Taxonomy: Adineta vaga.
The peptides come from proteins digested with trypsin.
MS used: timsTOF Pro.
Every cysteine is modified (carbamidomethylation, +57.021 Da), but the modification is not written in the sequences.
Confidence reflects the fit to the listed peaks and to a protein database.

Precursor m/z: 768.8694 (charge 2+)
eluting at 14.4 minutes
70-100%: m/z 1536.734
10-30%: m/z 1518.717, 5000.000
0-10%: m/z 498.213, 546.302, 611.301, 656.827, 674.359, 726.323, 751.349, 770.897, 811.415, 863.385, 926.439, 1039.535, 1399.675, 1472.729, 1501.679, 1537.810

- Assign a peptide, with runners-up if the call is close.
  HSCLLDHQTNVGR
Estimated probability: 0.99

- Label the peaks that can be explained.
  498.213	b4+
546.302	y5+
611.301	b5+
656.827	y11++
674.359	y6+
726.323	b6+
811.415	y7+
863.385	b7+
926.439	y8+
1039.535	y9+
1399.675	y12+
1536.734	p+